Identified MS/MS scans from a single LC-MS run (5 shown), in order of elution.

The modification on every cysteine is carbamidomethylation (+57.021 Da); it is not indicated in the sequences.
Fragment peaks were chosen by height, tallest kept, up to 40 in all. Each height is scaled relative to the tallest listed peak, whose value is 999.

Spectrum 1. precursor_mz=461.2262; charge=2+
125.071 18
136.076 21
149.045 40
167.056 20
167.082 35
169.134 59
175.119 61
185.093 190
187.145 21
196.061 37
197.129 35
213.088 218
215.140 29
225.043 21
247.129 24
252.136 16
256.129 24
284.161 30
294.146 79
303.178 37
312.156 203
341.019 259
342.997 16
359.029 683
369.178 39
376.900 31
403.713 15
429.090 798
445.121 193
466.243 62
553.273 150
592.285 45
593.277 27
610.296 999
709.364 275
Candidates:
1) DPVGSYQR, very high
Mods: none; Calculated monoisotopic mass: 920.4352 Da; Matched intensity: 52%; Precursor neutral mass: 920.438 Da; Stretches of unproven order: none
Fragment matches: 175.119 -> y1 | 303.178 -> y2 | 466.243 -> y3 | 553.273 -> y4 | 610.296 -> y5 | 709.364 -> y6 | 403.713 -> y7 2+ | 213.088 -> b2 | 312.156 -> b3 | 369.178 -> b4 | 592.285 -> y5-H2O | 294.146 -> b3-H2O | 185.093 -> a2 | 284.161 -> a3 | 169.134 -> int(PV-CO) | 197.129 -> int(PV) | 136.076 -> Y immonium

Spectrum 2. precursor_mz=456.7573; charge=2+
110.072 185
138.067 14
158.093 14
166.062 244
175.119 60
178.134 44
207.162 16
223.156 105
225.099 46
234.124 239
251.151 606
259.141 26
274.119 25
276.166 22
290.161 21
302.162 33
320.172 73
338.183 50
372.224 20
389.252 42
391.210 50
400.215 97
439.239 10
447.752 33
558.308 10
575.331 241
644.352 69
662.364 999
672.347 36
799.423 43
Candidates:
1) IHSWLTR, high
2) LHSWITR, very low
I/L variants: identical fragment masses.
Mods: none; Calculated monoisotopic mass: 911.4977 Da; Matched intensity: 81%; Precursor neutral mass: 911.500 Da; Stretches of unproven order: none
Fragment matches (first sequence): 175.119 -> y1 | 276.166 -> y2 | 389.252 -> y3 | 575.331 -> y4 | 662.364 -> y5 | 799.423 -> y6 | 400.215 -> y6 2+ | 251.151 -> b2 | 338.183 -> b3 | 158.093 -> y1-NH3 | 259.141 -> y2-NH3 | 372.224 -> y3-NH3 | 558.308 -> y4-NH3 | 644.352 -> y5-H2O | 391.210 -> y6-H2O 2+ | 320.172 -> b3-H2O | 223.156 -> a2 | 447.752 -> precursor-H2O 2+ | 225.099 -> int(HS) | 274.119 -> int(SW) | 110.072 -> H immonium

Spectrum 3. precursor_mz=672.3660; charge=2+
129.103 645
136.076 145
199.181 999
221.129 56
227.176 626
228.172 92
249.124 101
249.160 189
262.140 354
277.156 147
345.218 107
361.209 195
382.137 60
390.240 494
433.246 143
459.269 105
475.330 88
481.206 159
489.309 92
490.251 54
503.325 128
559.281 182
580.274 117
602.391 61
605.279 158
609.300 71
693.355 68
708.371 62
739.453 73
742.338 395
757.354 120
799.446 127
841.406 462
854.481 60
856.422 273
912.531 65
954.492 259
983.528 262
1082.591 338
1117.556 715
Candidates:
1) IIYIVHDEVKD, very high
Mods: none; Calculated monoisotopic mass: 1342.7133 Da; Matched intensity: 77%; Precursor neutral mass: 1342.717 Da; Stretches of unproven order: K10-D11
Fragment matches: 262.140 -> y2 | 361.209 -> y3 | 490.251 -> y4 | 605.279 -> y5 | 742.338 -> y6 | 841.406 -> y7 | 954.492 -> y8 | 1117.556 -> y9 | 559.281 -> y9 2+ | 227.176 -> b2 | 390.240 -> b3 | 503.325 -> b4 | 602.391 -> b5 | 739.453 -> b6 | 854.481 -> b7 | 983.528 -> b8 | 1082.591 -> b9 | 199.181 -> a2 | 475.330 -> a4 | 228.172 -> int(VK) | 249.160 -> int(IY-CO) | 277.156 -> int(IY) | 382.137 -> int(HDE) | 481.206 -> int(VHDE) | 489.309 -> int(IYIV) | 136.076 -> Y immonium

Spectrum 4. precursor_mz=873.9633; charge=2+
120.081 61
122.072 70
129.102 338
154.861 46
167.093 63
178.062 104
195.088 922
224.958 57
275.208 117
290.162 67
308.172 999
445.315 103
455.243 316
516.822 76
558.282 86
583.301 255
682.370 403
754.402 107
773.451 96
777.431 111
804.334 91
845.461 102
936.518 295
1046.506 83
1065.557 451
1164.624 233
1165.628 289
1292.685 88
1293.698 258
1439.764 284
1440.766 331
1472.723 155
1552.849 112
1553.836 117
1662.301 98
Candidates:
1) GHLFQVEYAQEAVKK, very high
Mods: none; Calculated monoisotopic mass: 1745.9101 Da; Matched intensity: 82%; Precursor neutral mass: 1745.912 Da; Stretches of unproven order: A9-E11, A12-V13
Fragment matches: 275.208 -> y2 | 445.315 -> y4 | 773.451 -> y7 | 936.518 -> y8 | 1065.557 -> y9 | 1164.624 -> y10 | 1292.685 -> y11 | 1439.764 -> y12 | 1552.849 -> y13 | 845.461 -> y14 2+ | 195.088 -> b2 | 308.172 -> b3 | 455.243 -> b4 | 583.301 -> b5 | 682.370 -> b6 | 1472.723 -> b13 | 129.102 -> y1-H2O | 290.162 -> b3-H2O | 167.093 -> a2 | 120.081 -> F immonium | 1165.628 -> y10 isotope | 1440.766 -> y12 isotope

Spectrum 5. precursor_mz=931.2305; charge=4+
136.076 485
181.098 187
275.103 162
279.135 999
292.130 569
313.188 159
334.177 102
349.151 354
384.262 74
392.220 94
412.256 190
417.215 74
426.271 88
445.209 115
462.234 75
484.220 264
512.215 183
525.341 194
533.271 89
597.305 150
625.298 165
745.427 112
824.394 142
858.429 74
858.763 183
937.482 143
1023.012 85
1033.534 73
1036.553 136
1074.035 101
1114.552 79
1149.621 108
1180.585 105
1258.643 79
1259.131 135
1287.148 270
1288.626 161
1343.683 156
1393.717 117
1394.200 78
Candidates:
1) YQGYIGAALVLGGVDVTGPHLYSIYPHGSTDKLPY, high
Mods: none; Calculated monoisotopic mass: 3720.8828 Da; Matched intensity: 75%; Precursor neutral mass: 3720.893 Da; Stretches of unproven order: Y1-Q2, G6-A8, G13-V14, D15-T17, G18-Y25, P26-K32, P34-Y35
Fragment matches: 279.135 -> y2 | 392.220 -> y3 | 1114.552 -> y10 | 1023.012 -> y18 2+ | 1180.585 -> y21 2+ | 1258.643 -> y23 2+ | 1287.148 -> y24 2+ | 858.429 -> y24 3+ | 1343.683 -> y25 2+ | 292.130 -> b2 | 349.151 -> b3 | 512.215 -> b4 | 625.298 -> b5 | 824.394 -> b8 | 937.482 -> b9 | 1036.553 -> b10 | 1149.621 -> b11 | 275.103 -> b2-NH3 | 484.220 -> a4 | 597.305 -> a5 | 313.188 -> int(IGAA) | 334.177 -> int(GYI) | 462.234 -> int(QGYI) | 136.076 -> Y immonium | 858.763 -> y24 3+ isotope

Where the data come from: Taxon: Homo sapiens. MS2 fragmentation method: HCD.